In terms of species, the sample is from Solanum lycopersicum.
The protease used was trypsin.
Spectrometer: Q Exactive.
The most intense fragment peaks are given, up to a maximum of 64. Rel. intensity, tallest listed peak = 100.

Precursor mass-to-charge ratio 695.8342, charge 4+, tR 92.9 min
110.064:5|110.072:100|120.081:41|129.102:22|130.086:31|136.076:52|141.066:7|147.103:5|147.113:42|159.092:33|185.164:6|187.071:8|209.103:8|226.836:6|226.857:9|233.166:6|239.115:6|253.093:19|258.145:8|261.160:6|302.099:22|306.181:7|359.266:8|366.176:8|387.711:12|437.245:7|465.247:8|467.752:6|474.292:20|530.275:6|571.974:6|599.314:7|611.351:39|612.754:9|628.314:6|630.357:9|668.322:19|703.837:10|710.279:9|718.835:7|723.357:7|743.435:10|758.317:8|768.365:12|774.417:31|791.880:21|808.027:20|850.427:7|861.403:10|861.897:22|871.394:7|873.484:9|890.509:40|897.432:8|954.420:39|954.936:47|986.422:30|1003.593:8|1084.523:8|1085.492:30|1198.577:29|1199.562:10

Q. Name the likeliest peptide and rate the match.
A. ADDATHFLDVIHAAEDADVYHDLVK [99%]

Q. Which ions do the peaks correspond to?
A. y1+ at 147.113; y3+ at 359.266; y4+ at 474.292; y5+ at 611.351; y5++ at 306.181; y6+ at 774.417; y6++ at 387.711; y7+ at 873.484; y7++ at 437.245; y9++ at 530.275; y13++ at 723.357; y14++ at 791.880; b2+ at 187.071; b3+ at 302.099; b7+ at 758.317; b8+ at 871.394; b9+ at 986.422; b10+ at 1085.492; b11+ at 1198.577; b12++ at 668.322; b13++ at 703.837; b16++ at 861.403; b18++ at 954.420; b22+++ at 808.027; y1-H2O+ at 129.102; y1-NH3+ at 130.086; internal-HA at 209.103; internal-FL-CO at 233.166; internal-TH at 239.115; internal-HD at 253.093; internal-FL at 261.160; internal-HDL at 366.176; internal-DVIH at 465.247; Imm-H at 110.072; Imm-F at 120.081; Imm-Y at 136.076

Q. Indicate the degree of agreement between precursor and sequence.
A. The calculated m/z equals 695.8345; accordingly, the error equals -0.4 ppm.

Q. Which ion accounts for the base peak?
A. The signal at m/z 110.072 corresponds to Imm-H, namely the immonium ion of histidine.

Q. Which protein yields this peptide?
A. Clathrin heavy chain (LOC101250125, A0A3Q7HNN1), residues 1145 to 1169.

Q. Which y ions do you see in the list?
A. y1, y3, y4, y5, y6, y7, y9, y13 and y14.